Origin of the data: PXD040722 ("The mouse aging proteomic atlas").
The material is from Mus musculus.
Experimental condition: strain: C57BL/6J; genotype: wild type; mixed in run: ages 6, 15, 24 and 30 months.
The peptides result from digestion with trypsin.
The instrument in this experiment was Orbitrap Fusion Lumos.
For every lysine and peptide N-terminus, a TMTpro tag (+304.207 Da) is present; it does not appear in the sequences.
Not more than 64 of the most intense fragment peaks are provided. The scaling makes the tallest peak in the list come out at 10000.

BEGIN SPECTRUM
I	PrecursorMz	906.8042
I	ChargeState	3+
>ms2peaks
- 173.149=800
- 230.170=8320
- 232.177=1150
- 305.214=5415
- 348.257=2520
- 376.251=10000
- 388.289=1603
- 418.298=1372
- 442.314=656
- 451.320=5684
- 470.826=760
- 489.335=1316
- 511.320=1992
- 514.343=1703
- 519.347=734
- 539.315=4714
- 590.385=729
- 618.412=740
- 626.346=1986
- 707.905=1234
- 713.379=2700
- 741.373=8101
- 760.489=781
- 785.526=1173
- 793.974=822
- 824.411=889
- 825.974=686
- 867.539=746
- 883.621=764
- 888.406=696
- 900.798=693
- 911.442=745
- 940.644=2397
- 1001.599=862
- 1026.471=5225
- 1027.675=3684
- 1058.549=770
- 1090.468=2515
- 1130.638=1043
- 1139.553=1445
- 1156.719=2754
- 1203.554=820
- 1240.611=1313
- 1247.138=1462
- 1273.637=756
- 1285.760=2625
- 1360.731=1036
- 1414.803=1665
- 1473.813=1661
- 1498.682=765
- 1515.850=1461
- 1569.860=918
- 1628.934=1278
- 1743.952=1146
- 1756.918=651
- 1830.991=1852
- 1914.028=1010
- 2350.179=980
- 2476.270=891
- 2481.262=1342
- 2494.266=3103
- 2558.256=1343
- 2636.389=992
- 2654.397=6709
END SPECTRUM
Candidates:
- AYSDM[+15.9949]SDLTEEESGKK, confident
Modifications: oxidation on M5 | Molecular formula: C97[13C]21H191N21[15N]6O42S | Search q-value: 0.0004 | From protein: Regulator of microtubule dynamics protein 3 (Rmdn3, Q3UJU9) | Location: 284-299 | Residues whose order the peaks leave open: none
Assignments:
| m/z | ion |
|---|---|
| 376.25 | b1 |
| 741.37 | b4 |
| 451.32 | y1 |
| 305.21 | intact tag |
| 1026.47 | b7-CH4SO |
| 539.32 | b2 |
| 1027.68 | y4 |
| 1156.72 | y5 |
| 713.38 | a4 |
| 1285.76 | y6 |
| 348.26 | a1 |
| 1090.47 | b7 |
| 940.64 | y3 |
| 511.32 | a2 |
| 626.35 | b3 |
| 1830.99 | y11 |
| 514.34 | y4²⁺ |
| 1414.80 | y7 |
| 1515.85 | y8 |
| 1139.55 | b8-CH4SO |
| 1628.93 | y9 |
| 707.91 | y7²⁺ |
| 1743.95 | y10 |
| 1914.03 | y12-CH4SO |
| 824.41 | b5-CH4SO |
| 1203.55 | b8 |
| 1498.68 | b11-CH4SO |
| 883.62 | y2 |
| 470.83 | y3²⁺ |
| 911.44 | b6-CH4SO |
| 888.41 | b5 |
| 900.80 | parent-H2O³⁺ |
| 442.31 | y2²⁺ |